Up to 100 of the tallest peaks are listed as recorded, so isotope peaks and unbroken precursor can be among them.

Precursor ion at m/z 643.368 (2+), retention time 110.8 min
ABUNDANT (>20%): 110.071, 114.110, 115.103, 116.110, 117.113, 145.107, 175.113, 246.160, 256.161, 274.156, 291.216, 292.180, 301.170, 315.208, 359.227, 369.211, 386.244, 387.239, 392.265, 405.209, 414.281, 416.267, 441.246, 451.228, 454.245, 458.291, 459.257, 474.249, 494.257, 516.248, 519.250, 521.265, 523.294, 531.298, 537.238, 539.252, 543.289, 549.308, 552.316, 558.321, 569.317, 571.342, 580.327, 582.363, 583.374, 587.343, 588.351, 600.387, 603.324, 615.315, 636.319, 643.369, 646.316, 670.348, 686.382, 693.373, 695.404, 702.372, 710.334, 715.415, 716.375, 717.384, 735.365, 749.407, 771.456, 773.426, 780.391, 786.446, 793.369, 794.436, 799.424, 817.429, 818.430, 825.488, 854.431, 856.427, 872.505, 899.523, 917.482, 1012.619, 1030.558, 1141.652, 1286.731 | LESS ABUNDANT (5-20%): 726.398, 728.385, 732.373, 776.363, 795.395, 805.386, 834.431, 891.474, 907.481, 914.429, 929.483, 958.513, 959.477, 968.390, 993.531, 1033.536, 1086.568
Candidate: (+144.10)-EIIADIAQLR [very likely]
PTMs: an iTRAQ 4-plex tag on the N-terminus; Formula: C54[13C]3H100N15[15N]O17; Calculated mass: 1284.7523 Da; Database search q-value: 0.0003; Protein's organism: Acidithiobacillus ferrooxidans; Residues whose order the peaks leave open: I6-A7, Q8-R10
Peak annotations: 416.267 (y3) | 600.387 (y5) | 715.415 (y6) | 786.446 (y7) | 899.523 (y8) | 1012.619 (y9) | 274.156 (b1) | 387.239 (b2) | 686.382 (b5) | 292.180 (y5-NH3(2+)) | 246.160 (a1) | 114.110 (reporter ion) | 115.103 (reporter ion) | 116.110 (reporter ion) | 117.113 (reporter ion)

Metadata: Sample: Acidithiobacillus ferrooxidans ATCC 53993. Recorded for this sample: strain: ATCC 53993; material: cells; itraq mix: control (114), adapted to 100 mM CdSO4 (115), 60 min shock in 75 mM CdSO4 (116). The proteins underwent trypsin digestion. Data were collected on TripleTOF 5600.